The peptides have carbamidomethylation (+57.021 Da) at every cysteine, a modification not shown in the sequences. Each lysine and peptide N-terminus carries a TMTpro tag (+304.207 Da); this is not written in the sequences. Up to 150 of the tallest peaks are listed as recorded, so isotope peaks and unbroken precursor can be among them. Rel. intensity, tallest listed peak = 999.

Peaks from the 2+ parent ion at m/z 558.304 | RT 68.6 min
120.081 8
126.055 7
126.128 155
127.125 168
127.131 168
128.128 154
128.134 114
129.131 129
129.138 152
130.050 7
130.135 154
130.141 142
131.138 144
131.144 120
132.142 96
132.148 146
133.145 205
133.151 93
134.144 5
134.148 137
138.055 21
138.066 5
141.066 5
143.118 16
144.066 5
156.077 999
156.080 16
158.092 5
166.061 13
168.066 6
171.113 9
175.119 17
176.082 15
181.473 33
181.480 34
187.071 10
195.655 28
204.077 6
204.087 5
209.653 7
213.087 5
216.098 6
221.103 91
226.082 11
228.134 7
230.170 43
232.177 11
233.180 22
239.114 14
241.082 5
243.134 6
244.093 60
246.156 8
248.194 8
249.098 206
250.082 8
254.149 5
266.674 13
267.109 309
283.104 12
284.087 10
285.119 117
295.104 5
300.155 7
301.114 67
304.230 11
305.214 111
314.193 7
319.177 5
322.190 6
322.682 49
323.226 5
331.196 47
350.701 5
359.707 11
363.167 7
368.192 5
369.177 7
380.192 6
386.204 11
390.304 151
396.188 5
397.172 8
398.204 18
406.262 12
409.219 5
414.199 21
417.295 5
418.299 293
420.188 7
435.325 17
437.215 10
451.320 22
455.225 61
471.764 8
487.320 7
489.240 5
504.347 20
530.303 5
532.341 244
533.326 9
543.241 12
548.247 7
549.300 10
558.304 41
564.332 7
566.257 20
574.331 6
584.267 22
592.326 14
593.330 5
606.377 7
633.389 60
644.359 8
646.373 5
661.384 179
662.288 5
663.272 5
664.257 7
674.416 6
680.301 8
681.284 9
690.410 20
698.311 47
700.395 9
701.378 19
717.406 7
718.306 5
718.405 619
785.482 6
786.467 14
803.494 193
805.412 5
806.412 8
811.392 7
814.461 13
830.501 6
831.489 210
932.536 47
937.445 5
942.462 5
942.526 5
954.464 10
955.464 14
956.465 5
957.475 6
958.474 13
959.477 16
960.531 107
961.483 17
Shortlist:
1. INEGLEH | very strong
Molecular formula: C42[13C]7H79N11[15N]2O16
Monoisotopic mass: 1114.5943 Da
Cleavages seen: 6 of 6
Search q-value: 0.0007
Peptide ends: one end was not made by the enzyme
Fragment annotation: 156.08 [y1], 285.12 [y2], 398.20 [y3], 455.23 [y4], 584.27 [y5], 698.31 [y6], 418.30 [b1], 532.34 [b2], 661.38 [b3], 718.41 [b4], 831.49 [b5], 960.53 [b6], 138.07 [y1-18], 267.11 [y2-18], 380.19 [y3-18], 437.22 [y4-18], 566.26 [y5-18], 680.30 [y6-18], 681.28 [y6-17], 644.36 [b3-17], 700.40 [b4-18], 701.38 [b4-17], 814.46 [b5-17], 942.53 [b6-18], 390.30 [a1], 504.35 [a2], 633.39 [a3], 690.41 [a4], 803.49 [a5], 932.54 [a6], 549.30 [precursor-18^2], 558.30 [precursor^2], 143.12 [int GL-28], 171.11 [int GL], 187.07 [int EG], 216.10 [int NE-28], 226.08 [int NE-18], 243.13 [int LE], 244.09 [int NE], 283.10 [int NEG-18], 300.16 [int EGL], 301.11 [int NEG], 414.20 [int NEGL], 305.21 [whole tag], 126.13 [reporter], 127.13 [reporter], 127.13 [reporter], 128.13 [reporter], 128.13 [reporter], 129.13 [reporter], 129.14 [reporter], 130.14 [reporter], 130.14 [reporter], 131.14 [reporter], 131.14 [reporter], 132.14 [reporter], 132.15 [reporter], 133.15 [reporter], 133.15 [reporter], 134.14 [reporter], 134.15 [reporter]

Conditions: The study's record names Homo sapiens and Mus musculus. The sample: run type: fraction series; material: hippocampus; tmt channels: wild type and Crbn knockout mice (4 each); fraction: 10. The protein sample was treated with trypsin for digestion. The instrument in this experiment was Orbitrap Eclipse; ions were fragmented by HCD.